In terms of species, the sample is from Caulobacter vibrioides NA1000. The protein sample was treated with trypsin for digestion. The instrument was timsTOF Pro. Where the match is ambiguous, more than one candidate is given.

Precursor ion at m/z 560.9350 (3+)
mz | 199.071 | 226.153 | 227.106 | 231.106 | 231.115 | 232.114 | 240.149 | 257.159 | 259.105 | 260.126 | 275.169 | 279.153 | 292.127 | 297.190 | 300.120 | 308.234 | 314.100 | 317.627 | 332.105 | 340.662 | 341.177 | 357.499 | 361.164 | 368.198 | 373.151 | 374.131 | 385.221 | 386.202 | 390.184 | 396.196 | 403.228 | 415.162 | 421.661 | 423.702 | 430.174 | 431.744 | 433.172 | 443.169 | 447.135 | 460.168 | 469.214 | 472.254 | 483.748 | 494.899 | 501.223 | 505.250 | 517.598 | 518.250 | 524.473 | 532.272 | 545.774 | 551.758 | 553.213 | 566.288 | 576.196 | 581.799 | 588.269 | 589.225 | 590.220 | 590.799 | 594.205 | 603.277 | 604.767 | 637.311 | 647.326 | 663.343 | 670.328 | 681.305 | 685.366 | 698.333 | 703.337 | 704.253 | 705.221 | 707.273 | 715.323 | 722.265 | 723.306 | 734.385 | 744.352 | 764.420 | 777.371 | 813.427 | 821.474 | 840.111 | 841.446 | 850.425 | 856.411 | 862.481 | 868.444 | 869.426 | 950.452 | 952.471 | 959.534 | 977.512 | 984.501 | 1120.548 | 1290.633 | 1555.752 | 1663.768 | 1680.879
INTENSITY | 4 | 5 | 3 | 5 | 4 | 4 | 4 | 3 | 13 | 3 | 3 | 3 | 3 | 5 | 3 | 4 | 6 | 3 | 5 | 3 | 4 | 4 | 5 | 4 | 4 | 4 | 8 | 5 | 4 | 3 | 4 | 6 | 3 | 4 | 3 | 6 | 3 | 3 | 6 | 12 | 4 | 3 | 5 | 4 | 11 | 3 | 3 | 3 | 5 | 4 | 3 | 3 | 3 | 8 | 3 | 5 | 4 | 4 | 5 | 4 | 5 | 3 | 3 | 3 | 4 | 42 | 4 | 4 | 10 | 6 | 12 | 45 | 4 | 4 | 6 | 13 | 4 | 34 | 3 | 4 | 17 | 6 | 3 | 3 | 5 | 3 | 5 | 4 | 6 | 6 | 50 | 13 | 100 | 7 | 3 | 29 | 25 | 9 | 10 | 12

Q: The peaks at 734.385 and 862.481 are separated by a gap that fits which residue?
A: Observed difference: 128.096. Matching residue: lysine (K). Residue mass: 128.095.

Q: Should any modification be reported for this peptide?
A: No, none.

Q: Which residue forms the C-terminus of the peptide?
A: Lysine [K].

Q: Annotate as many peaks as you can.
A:
- 275.169: y2 +QK
- 403.228: y3 +Q
- 566.288: y4 +Y
- 663.343: y5 +P
- 734.385: y6 +A
- 862.481: y7 +K
- 431.744: y7++
- 959.534: y8 +P
- 1290.633: y11 +SED
- 703.337: y12++ +D
- 518.250: y13+++ +F
- 722.265: b6
- 257.159: y2-H2O
- 385.221: y3-H2O
- 386.202: y3-NH3
- 637.311: y11-NH3++
- 259.105: b2-NH3
- 373.151: b3-H2O
- 374.131: b3-NH3
- 589.225: b5-H2O
- 704.253: b6-H2O
- 226.153: int. PK
- 292.127: int. YQ
- 447.135: int. DSED
- 685.366: int. PKAPYQ

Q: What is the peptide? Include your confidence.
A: QFDSEDPKAPYQQK
Probability correct: 99%